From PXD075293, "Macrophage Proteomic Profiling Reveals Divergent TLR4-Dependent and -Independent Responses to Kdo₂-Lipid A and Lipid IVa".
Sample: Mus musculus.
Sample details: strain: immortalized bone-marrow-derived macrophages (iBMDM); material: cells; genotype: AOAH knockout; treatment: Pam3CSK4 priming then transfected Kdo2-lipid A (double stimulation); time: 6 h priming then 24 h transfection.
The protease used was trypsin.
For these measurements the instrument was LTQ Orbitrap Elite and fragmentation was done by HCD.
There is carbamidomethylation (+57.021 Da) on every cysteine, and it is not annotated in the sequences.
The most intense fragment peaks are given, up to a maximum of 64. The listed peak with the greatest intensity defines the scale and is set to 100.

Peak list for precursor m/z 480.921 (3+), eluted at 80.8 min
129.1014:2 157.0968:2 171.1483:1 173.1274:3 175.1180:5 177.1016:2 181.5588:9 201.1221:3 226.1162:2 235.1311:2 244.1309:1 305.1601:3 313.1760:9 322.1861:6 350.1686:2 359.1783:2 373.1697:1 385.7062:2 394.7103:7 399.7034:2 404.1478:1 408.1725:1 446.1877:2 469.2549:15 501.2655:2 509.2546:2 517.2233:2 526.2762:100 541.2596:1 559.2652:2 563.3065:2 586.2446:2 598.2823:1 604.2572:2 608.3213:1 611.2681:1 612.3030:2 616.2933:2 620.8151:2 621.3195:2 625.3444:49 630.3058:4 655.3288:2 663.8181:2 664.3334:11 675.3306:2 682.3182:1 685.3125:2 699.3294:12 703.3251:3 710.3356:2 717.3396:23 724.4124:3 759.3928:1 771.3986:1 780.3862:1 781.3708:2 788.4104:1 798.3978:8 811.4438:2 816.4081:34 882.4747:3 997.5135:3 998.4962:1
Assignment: ISDKDASVVGFFR
Probability: 99%
Intensity explained: 85% | Backbone bonds with an ion: 12 of 12 | Protein: Protein disulfide-isomerase A3 (Pdia3, P27773) | Location: 149-161 | Organism: Mus musculus | Order not fixed by the main ion series: none
Peaks accounted for:
y4 526.2762
y5 625.3444
b8 816.4081
b7 717.3396
y3 469.2549
b7-H2O 699.3294
y12(2+) 664.3334
y5(2+) 313.1760
b8-H2O 798.3978
y2 322.1861
y1 175.1180
b6 630.3058
y2-NH3 305.1601
b2 201.1221
y6 724.4124
a2 173.1274
y9 997.5135
y8 882.4747
b5 559.2652
y11(2+) iso1 621.3195
int(VG) 157.0968
int(VG-CO) 129.1014
y11(2+) 620.8151
y12-H2O(2+) 655.3288
b7-H2O(2+) 350.1686
b8-H2O(2+) 399.7034
int(SDKD) 446.1877
b6-H2O 612.3030
y10(2+) 563.3065
y7 811.4438
y3(2+) 235.1311
y4-NH3 509.2546
a8 788.4104
int(DASV) 373.1697
y5-NH3 608.3213
b5-H2O 541.2596
int(DK) 244.1309